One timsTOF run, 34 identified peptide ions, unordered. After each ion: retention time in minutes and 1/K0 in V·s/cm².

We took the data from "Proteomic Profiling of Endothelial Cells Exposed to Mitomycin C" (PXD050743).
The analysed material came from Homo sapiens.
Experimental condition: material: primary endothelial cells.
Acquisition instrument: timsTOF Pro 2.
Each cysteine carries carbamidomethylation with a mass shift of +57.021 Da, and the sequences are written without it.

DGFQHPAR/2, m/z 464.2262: 7.1 min, 1/K0 0.783
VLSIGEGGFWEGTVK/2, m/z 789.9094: 48.4 min, 1/K0 1.042
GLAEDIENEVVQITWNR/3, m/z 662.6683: 60.7 min, 1/K0 0.894
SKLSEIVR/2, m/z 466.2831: 13.8 min, 1/K0 0.815
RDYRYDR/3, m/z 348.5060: 5.8 min, 1/K0 0.699
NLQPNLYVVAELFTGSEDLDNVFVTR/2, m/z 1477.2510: 64.0 min, 1/K0 1.458
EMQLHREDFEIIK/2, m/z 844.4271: 29.5 min, 1/K0 1.097
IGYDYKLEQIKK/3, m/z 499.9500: 19.2 min, 1/K0 0.790
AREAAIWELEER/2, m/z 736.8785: 29.6 min, 1/K0 1.023
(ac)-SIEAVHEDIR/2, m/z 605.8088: 34.7 min, 1/K0 0.955
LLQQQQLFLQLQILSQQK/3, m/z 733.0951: 59.2 min, 1/K0 0.977
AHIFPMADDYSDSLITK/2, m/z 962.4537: 43.2 min, 1/K0 1.176
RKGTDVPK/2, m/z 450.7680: 0.0 min, 1/K0 0.786
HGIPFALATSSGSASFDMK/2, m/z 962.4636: 43.1 min, 1/K0 1.154
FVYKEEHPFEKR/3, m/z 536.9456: 12.1 min, 1/K0 0.835
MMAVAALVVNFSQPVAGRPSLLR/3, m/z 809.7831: 60.5 min, 1/K0 1.098
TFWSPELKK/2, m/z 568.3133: 25.3 min, 1/K0 0.904
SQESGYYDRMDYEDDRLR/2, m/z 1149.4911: 19.6 min, 1/K0 1.215
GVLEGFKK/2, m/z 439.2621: 15.4 min, 1/K0 0.791
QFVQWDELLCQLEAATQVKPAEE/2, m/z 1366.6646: 63.0 min, 1/K0 1.373
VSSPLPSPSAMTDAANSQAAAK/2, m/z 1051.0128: 31.7 min, 1/K0 1.244
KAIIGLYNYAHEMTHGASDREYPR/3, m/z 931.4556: 29.4 min, 1/K0 1.113
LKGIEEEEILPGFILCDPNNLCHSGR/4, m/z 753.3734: 53.7 min, 1/K0 0.998
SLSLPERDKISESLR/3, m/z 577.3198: 26.2 min, 1/K0 0.870
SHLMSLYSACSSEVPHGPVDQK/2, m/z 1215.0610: 27.6 min, 1/K0 1.309
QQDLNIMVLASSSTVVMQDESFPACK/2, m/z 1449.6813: 59.3 min, 1/K0 1.440
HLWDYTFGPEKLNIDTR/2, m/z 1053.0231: 45.5 min, 1/K0 1.220
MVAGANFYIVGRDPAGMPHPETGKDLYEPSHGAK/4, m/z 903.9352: 35.7 min, 1/K0 1.083
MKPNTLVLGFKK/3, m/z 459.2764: 24.1 min, 1/K0 0.790
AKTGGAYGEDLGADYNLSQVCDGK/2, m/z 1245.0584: 28.8 min, 1/K0 1.281
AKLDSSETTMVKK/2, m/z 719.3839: 9.0 min, 1/K0 1.035
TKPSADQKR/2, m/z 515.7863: 5.1 min, 1/K0 0.840
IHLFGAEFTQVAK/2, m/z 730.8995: 39.8 min, 1/K0 1.046
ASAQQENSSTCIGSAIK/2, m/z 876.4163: 15.4 min, 1/K0 1.097